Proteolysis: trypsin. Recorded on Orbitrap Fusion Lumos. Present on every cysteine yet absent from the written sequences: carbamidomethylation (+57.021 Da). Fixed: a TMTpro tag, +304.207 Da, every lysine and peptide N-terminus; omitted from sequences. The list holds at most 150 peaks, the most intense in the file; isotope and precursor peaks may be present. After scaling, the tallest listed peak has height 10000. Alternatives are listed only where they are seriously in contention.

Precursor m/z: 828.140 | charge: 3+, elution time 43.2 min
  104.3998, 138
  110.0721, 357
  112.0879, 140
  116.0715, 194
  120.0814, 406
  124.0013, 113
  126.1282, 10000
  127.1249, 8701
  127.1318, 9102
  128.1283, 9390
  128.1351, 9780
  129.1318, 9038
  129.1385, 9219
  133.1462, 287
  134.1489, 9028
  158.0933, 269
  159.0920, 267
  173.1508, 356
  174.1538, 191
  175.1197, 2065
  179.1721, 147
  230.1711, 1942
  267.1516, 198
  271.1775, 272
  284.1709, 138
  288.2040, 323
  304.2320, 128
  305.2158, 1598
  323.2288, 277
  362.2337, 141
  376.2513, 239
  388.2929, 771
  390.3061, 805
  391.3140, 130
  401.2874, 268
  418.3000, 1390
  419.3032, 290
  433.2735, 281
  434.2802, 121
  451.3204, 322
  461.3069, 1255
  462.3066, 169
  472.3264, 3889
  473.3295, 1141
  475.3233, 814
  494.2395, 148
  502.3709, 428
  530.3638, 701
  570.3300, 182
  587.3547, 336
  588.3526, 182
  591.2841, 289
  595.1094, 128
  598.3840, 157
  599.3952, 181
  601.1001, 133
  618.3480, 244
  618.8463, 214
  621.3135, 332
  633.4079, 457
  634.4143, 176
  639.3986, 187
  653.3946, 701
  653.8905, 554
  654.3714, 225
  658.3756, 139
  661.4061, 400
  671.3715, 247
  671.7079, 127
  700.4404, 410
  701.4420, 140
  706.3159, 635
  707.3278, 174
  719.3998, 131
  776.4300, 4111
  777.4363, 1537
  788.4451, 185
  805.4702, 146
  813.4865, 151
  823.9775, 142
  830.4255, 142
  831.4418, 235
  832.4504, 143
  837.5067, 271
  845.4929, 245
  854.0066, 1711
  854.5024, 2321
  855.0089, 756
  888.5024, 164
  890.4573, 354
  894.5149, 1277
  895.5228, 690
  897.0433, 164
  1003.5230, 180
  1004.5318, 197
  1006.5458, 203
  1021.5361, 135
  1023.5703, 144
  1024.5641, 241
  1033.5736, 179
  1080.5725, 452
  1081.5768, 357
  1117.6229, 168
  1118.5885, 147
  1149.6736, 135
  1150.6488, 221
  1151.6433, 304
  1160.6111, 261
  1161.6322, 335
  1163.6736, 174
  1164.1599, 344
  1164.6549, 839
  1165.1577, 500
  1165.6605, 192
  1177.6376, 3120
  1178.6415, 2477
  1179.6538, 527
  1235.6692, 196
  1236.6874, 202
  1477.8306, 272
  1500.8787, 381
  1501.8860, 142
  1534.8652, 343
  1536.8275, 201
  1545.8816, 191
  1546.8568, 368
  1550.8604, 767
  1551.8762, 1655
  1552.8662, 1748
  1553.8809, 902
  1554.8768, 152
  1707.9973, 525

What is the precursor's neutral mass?
That works out to 2481.398 Da: (m/z − 1.00728) × 3.

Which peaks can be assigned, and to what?
110.0721	immonium H
112.0879	immonium R-NH3
126.1282	reporter ion
127.1249	reporter ion
127.1318	reporter ion
128.1283	reporter ion
128.1351	reporter ion
129.1318	reporter ion
129.1385	reporter ion
133.1462	reporter ion
134.1489	reporter ion
158.0933	y1-NH3
159.0920	immonium W
175.1197	y1
271.1775	y2-NH3
288.2040	y2
305.2158	cleaved tag
390.3061	a1
401.2874	y3
418.3000	b1
419.3032	b1 M+1
472.3264	y4
473.3295	y4 M+1
475.3233	b2
502.3709	internal PK-CO
530.3638	internal PK
570.3300	y5-NH3
587.3547	y5
588.3526	y5 M+1
633.4079	a3
634.4143	a3 M+1
653.3946	b6^2
653.8905	b6^2 M+1
661.4061	b3
700.4404	y6
701.4420	y6 M+1
776.4300	b4
777.4363	b4 M+1
805.4702	y12^2
813.4865	internal PKPGE
837.5067	y7
845.4929	y13-NH3^2
854.0066	y13^2
854.5024	y13^2 M+1
855.0089	y13^2 M+2
894.5149	y8
895.5228	y8 M+1
1004.5318	y15^2
1006.5458	y9-NH3
1023.5703	y9
1024.5641	y16-NH3^2
1080.5725	y10
1081.5768	y10 M+1
1160.6111	y11-NH3
1177.6376	y11
1178.6415	y11 M+1
1179.6538	y11 M+2

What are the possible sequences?
LGWDPKPGEGHLDALLR
ID confidence: 90%

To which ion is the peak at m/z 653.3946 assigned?
The m/z 653.3946 peak is b6^2, meaning the first 6 residues (LGWDPK), charge 2+.